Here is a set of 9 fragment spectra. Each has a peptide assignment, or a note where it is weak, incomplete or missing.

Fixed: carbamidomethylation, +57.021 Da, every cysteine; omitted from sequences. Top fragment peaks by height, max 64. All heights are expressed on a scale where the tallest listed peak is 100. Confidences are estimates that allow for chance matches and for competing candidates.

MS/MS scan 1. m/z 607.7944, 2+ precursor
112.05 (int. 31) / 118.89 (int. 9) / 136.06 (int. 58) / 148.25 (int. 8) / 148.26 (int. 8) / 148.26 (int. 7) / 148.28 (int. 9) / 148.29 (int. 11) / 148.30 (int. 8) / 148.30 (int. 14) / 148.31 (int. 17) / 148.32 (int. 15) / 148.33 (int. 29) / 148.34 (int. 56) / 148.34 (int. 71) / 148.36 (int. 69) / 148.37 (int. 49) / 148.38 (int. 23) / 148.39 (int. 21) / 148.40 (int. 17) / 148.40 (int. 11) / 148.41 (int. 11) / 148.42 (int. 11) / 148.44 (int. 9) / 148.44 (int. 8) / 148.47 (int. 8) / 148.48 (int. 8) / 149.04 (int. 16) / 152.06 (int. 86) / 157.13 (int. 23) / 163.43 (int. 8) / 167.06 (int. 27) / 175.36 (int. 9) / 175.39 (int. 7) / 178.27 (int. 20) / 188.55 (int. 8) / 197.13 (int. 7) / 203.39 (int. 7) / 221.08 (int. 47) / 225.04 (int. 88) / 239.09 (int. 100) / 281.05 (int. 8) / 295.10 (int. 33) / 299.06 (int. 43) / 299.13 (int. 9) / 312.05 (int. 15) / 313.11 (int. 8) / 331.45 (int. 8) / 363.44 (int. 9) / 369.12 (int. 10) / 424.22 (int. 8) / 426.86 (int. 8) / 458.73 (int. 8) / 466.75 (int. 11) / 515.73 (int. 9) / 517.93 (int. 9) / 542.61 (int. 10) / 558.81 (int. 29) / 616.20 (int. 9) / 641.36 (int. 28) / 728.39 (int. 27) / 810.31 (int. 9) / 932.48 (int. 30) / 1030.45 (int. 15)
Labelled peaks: nothing assigned
First choice: unknown

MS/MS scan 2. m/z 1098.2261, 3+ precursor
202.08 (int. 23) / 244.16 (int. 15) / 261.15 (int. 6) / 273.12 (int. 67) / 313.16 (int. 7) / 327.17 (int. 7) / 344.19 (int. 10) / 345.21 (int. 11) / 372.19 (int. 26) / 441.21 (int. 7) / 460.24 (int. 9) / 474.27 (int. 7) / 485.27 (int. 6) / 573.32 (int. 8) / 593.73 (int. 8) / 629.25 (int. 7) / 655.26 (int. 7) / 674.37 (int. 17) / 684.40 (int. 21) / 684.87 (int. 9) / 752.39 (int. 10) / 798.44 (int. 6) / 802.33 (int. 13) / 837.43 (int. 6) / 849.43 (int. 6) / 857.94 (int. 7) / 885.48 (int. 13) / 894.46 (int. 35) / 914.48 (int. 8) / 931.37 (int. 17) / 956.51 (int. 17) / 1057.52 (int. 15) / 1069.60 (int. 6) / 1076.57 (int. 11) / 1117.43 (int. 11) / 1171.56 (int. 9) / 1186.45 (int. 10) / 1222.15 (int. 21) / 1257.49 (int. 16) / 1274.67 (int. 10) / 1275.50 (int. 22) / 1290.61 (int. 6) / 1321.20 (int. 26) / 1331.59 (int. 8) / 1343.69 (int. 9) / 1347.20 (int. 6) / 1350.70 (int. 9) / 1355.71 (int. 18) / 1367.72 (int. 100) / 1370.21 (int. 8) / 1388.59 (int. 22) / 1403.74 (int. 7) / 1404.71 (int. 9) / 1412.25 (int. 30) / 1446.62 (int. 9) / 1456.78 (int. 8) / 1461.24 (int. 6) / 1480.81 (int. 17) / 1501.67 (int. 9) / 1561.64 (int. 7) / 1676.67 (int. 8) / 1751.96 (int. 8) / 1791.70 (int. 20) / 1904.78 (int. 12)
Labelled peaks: 202.08 [b2]; 261.15 [y2]; 273.12 [b3]; 327.17 [int(TPQ)]; 344.19 [a4]; 372.19 [b4]; 474.27 [y4]; 485.27 [b5]; 684.40 [y6]; 752.39 [b8-H3PO4]; 798.44 [y7]; 857.94 [b17-H3PO4++]; 885.48 [y8]; 914.48 [b18-H3PO4++]; 956.51 [y9]; 1069.60 [y10]; 1076.57 [b11-H3PO4]; 1222.15 [y23++]; 1321.20 [y25++]; 1350.70 [y13-NH3]; 1355.71 [y26-H3PO4++]; 1367.72 [y13]; 1404.71 [y26++]; 1412.25 [y27-H3PO4++]; 1461.24 [y27++]; 1480.81 [y14]; 1751.96 [y17]
First choice: SNAVLS[+79.9663]PTPQVTEHGTIIPSNLASNPLNVNK (prob. 0.85) or SNAVLSPT[+79.9663]PQVTEHGTIIPSNLASNPLNVNK (prob. 0.10)

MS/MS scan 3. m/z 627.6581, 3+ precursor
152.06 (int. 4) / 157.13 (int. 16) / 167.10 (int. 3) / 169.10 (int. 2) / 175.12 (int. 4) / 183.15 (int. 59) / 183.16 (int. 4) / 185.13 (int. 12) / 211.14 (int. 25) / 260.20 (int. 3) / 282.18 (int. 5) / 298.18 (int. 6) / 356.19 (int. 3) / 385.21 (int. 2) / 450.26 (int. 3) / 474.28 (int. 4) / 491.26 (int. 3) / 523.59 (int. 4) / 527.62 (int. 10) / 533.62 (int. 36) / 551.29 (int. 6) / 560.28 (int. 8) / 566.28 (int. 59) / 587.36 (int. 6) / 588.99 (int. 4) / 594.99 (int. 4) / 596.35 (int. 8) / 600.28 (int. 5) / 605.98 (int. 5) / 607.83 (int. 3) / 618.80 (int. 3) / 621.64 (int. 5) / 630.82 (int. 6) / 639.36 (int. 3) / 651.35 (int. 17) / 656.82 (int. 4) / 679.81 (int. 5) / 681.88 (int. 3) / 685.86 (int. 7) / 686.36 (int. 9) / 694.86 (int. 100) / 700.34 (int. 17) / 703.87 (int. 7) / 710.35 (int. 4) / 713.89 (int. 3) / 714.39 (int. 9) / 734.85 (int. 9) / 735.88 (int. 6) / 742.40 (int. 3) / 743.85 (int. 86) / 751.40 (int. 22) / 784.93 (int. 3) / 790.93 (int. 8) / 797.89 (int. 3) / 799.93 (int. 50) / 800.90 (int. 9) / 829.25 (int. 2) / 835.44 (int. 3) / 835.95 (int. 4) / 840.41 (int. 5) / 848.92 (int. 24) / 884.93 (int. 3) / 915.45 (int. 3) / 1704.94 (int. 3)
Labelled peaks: 157.13 [a2]; 169.10 [int(AP)]; 183.15 [int(PI-CO)]; 185.13 [b2]; 211.14 [int(PI)]; 282.18 [b3]; 298.18 [int(PIS)]; 385.21 [int(PISS)]; 450.26 [y8-H3PO4++]; 474.28 [y4]; 551.29 [y10-H3PO4++]; 566.28 [y15+++]; 587.36 [y5]; 594.99 [precursor-H3PO4+++]; 600.28 [y10++]; 607.83 [y11-H3PO4++]; 651.35 [y12-H3PO4++]; 656.82 [y11++]; 694.86 [y13-H3PO4++]; 700.34 [y12++]; 734.85 [y13-H2O++]; 743.85 [y13++]; 751.40 [y14-H3PO4++]; 799.93 [y15-H3PO4++]; 835.44 [y16-H3PO4++]; 835.95 [y16-H3PO4++ M+1]; 840.41 [y15-NH3++]; 848.92 [y15++]
First choice: LAPISSLSDRSS[+79.9663]IGNRK (prob. 0.55) or LAPISSLSDRS[+79.9663]SIGNRK (prob. 0.40)

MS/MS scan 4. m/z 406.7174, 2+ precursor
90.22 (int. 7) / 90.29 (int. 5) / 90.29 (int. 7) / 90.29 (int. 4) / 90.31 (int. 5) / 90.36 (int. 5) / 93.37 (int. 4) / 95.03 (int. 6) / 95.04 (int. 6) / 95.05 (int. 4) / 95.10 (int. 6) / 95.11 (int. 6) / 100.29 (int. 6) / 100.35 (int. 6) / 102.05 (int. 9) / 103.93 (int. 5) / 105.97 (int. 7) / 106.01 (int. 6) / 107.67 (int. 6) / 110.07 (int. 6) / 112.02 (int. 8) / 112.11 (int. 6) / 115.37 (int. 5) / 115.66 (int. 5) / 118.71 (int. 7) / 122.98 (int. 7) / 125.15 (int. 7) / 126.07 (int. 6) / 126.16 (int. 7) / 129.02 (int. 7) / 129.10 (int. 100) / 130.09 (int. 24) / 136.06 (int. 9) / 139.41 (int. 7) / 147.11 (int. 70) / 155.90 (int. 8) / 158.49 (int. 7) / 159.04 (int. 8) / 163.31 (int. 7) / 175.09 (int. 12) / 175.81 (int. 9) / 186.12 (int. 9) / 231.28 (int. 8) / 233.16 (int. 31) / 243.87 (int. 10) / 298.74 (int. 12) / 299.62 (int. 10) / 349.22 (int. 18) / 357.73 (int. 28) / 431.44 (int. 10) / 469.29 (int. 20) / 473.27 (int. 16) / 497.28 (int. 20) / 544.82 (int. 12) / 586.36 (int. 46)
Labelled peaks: 129.10 [y1-H2O]; 130.09 [y1-NH3]; 147.11 [y1]; 357.73 [precursor-H3PO4++]; 473.27 [y5-H3PO4]; 586.36 [y6-H3PO4]
First choice: KIS[+79.9663]GSIK (prob. 0.80) or KISGS[+79.9663]IK (prob. 0.15)

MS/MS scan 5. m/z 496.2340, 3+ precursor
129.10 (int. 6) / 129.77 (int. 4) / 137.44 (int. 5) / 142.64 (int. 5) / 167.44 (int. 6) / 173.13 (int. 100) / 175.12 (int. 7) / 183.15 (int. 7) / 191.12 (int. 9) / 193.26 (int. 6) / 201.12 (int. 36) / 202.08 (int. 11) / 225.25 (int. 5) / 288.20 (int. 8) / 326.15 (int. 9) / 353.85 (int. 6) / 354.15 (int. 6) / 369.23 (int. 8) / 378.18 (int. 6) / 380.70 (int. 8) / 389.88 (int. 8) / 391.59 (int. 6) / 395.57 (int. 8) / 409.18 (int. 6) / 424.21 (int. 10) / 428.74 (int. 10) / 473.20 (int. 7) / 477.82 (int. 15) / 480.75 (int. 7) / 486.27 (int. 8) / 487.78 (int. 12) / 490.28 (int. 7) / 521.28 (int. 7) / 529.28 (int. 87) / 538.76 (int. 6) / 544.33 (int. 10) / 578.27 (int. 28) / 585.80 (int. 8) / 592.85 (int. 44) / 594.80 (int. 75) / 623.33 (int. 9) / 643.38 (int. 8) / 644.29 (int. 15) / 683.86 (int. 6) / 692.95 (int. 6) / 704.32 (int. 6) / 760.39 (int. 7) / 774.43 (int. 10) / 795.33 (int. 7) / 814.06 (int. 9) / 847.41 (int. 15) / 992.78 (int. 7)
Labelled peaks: 173.13 [a2]; 175.12 [y1]; 201.12 [b2]; 288.20 [y2]; 380.70 [y6-H3PO4++]; 424.21 [y7-H3PO4++]; 473.20 [y7++]; 480.75 [y8-H3PO4++]; 486.27 [y4-H3PO4]; 529.28 [y9-H3PO4++]; 578.27 [y9++]; 594.80 [y10-H3PO4++]; 623.33 [y5-H3PO4]; 760.39 [y6-H3PO4]; 847.41 [y7-H3PO4]
First choice: SIMPLSHHES[+79.9663]IR (prob. 0.98)

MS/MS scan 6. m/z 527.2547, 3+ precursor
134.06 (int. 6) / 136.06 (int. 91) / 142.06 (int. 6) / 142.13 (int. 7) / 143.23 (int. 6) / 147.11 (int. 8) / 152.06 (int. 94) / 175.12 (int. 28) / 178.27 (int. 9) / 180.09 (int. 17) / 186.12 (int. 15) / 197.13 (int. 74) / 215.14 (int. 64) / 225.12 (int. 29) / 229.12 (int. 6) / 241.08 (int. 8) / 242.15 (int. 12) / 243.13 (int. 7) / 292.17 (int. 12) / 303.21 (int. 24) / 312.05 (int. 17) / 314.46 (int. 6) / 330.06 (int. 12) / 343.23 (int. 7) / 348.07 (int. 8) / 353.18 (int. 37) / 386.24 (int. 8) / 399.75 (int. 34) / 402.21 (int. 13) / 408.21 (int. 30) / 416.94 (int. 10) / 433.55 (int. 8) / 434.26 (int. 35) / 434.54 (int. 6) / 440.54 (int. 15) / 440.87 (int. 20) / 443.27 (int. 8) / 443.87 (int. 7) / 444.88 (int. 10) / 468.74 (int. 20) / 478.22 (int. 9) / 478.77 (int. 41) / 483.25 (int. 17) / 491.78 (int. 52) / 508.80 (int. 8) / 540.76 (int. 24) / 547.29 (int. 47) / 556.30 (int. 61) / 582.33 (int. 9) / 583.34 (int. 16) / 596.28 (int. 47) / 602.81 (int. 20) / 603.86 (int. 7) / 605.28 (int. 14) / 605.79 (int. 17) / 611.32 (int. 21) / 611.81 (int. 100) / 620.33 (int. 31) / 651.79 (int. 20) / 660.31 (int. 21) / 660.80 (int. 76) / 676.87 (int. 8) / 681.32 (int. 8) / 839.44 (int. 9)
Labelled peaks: 175.12 [y1]; 215.14 [a2]; 225.12 [b2-H2O]; 242.15 [int(LQ)]; 243.13 [b2]; 303.21 [y2]; 353.18 [b3-H2O]; 399.75 [y6++]; 434.26 [y7-H3PO4++]; 483.25 [y7++]; 491.78 [y8-H3PO4++]; 540.76 [y8++]; 556.30 [y9-H3PO4++]; 596.28 [y9-H2O++]; 605.28 [y9++]; 605.79 [y9++ M+1]; 620.33 [y10-H3PO4++]; 660.31 [y10-H2O++]; 660.80 [y10-NH3++]; 676.87 [y11-H3PO4++]
First choice: ELQEDS[+79.9663]PIREKR (prob. 0.99)

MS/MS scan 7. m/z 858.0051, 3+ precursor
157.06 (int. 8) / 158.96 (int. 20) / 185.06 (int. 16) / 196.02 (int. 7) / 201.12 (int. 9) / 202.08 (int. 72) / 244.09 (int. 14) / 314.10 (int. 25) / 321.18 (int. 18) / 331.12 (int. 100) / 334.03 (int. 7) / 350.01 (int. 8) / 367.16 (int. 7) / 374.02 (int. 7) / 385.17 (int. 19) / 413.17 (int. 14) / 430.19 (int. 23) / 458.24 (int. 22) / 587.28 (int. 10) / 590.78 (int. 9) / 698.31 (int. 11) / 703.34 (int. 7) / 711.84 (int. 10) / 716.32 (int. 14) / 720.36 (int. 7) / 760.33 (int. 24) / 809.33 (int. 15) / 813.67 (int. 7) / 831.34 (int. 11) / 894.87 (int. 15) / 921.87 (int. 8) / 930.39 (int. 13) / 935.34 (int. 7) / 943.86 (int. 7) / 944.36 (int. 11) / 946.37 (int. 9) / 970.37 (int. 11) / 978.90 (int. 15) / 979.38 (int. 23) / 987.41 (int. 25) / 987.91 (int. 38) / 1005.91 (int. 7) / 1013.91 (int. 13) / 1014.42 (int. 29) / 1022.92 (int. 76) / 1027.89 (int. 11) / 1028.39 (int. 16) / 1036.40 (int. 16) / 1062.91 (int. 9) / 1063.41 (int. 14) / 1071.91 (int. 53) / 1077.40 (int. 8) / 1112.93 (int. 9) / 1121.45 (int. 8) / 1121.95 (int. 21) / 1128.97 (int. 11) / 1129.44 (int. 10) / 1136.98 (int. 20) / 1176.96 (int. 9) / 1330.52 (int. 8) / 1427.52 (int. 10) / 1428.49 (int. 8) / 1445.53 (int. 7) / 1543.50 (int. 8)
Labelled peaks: 185.06 [b2-NH3]; 202.08 [b2]; 244.09 [int(NE)]; 314.10 [b3-NH3]; 321.18 [y3]; 331.12 [b3]; 413.17 [b4-NH3]; 430.19 [b4]; 458.24 [y4]; 587.28 [y5]; 698.31 [y6-H2O]; 716.32 [y6]; 831.34 [y7]; 894.87 [y16-H3PO4++]; 930.39 [y17-H3PO4++]; 935.34 [y16-NH3++]; 943.86 [y16++]; 944.36 [y16++ M+1]; 946.37 [y8]; 970.37 [y17-H2O++]; 987.41 [y18-H3PO4++]; 987.91 [y18-H3PO4++ M+1]; 1022.92 [y19-H3PO4++]; 1036.40 [y18++]; 1062.91 [y19-H2O++]; 1063.41 [y19-NH3++]; 1071.91 [y19++]; 1112.93 [y20-NH3++]; 1121.45 [y20++]; 1121.95 [y20++ M+1]; 1129.44 [y10-H3PO4]; 1136.98 [y21-H3PO4++]; 1176.96 [y21-H2O++]; 1330.52 [y12-H3PO4]; 1428.49 [y12]; 1445.53 [y13-H3PO4]
First choice: SNEVANANTKDNSNS[+79.9663]DDEEHSSK (prob. 0.80) or SNEVANANTKDNS[+79.9663]NSDDEEHSSK (prob. 0.15)

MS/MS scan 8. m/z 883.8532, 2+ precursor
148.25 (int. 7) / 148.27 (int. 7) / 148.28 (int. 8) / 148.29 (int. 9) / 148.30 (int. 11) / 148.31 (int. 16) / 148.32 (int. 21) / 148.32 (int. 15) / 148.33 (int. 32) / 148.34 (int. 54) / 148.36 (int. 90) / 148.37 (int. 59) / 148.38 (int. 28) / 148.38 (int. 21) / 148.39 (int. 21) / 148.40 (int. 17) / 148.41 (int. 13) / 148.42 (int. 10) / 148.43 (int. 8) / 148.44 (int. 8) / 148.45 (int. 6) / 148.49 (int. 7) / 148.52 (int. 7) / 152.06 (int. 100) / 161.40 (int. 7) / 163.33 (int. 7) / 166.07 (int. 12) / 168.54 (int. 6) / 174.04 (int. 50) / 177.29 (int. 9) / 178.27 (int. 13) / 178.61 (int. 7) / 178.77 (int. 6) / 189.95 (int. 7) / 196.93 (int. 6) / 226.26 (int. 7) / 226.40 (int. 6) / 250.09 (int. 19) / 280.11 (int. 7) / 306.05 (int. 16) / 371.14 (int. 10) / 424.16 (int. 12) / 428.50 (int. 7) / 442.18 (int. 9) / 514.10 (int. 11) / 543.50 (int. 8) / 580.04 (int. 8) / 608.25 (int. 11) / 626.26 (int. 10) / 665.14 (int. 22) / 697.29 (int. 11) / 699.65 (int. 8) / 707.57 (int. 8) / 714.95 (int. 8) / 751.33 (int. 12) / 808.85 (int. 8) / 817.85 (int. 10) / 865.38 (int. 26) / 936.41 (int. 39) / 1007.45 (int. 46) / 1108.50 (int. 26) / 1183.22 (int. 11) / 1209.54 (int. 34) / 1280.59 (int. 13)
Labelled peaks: nothing assigned
First choice: no peptide assigned

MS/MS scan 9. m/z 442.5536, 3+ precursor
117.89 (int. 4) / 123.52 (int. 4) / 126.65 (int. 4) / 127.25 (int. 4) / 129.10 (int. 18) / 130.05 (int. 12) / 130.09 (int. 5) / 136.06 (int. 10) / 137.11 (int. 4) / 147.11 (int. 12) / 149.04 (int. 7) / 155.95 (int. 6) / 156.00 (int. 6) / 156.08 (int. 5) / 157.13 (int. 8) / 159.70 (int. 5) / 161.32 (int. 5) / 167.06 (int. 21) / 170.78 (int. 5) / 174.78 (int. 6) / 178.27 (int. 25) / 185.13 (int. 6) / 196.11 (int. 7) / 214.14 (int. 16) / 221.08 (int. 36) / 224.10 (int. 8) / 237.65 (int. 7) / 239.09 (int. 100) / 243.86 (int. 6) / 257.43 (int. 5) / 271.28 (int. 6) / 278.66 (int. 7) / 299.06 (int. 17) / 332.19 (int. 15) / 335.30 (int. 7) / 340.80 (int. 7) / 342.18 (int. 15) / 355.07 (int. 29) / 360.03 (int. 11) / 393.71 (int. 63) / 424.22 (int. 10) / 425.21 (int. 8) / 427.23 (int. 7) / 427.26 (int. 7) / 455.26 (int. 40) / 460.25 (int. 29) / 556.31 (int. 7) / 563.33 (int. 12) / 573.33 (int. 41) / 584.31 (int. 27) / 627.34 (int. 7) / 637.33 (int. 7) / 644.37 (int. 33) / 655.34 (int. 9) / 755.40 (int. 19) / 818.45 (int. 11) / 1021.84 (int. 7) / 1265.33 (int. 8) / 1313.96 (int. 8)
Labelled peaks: 129.10 [y1-H2O]; 130.09 [y1-NH3]; 147.11 [y1]; 278.66 [y5-NH3++]; 332.19 [y3]; 342.18 [b4-H3PO4]; 427.23 [int(ALQN)]; 455.26 [b5-H3PO4]; 460.25 [y4]; 556.31 [y5-NH3]; 573.33 [y5]; 584.31 [b6-H3PO4]; 627.34 [y6-NH3]; 644.37 [y6]; 655.34 [b7-H3PO4]; 755.40 [y7-H2O]
First choice: KS[+79.9663]GSLEALQNAK (prob. 0.55) or KSGS[+79.9663]LEALQNAK (prob. 0.45)

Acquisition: Species listed for the study: Saccharomyces cerevisiae and Homo sapiens. Spectrometer: Orbitrap Fusion Lumos.